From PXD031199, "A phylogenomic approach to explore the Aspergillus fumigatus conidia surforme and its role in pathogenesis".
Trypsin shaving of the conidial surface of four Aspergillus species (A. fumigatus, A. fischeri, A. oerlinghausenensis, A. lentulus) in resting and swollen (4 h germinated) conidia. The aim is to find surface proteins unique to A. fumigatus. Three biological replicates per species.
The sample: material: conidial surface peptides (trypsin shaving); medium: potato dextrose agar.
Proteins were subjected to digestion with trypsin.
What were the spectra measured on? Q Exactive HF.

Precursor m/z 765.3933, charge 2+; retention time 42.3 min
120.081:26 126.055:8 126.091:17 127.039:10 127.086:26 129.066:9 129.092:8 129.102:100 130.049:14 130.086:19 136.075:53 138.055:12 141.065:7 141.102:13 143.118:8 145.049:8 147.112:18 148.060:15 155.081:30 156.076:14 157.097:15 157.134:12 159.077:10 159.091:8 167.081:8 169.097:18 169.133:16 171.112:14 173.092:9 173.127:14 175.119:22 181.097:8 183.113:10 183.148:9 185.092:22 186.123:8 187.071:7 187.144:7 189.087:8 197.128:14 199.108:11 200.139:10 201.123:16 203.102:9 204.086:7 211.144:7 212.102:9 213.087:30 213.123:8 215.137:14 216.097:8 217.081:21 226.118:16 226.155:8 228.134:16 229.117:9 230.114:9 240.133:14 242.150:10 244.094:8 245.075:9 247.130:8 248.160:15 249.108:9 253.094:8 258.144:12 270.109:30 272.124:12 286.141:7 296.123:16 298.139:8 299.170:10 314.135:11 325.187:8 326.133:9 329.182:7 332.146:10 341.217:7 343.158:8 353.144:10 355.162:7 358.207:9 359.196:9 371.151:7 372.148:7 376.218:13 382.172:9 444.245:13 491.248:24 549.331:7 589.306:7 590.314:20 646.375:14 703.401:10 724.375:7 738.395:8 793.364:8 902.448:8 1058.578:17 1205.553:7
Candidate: GPDTTGANLLVDQTK
Match confidence: 99%
Elemental formula: C64H108N18O25
Calculated monoisotopic mass: 1528.7733 Da
Mass error: -0.8 ppm
Backbone bonds with an ion: 10 of 14
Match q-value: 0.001
Residues whose order the peaks leave open: G1-P2, G6-L9
Labelled peaks:
127.086  a2
129.102  y1-H2O
130.086  y1-NH3
147.112  y1
155.081  b2
248.160  y2
270.109  b3
343.158  a4
353.144  b4-H2O
358.207  y3-H2O
359.196  y3-NH3
371.151  b4
376.218  y3
491.248  y4
590.314  y5
703.401  y6
1058.578  y10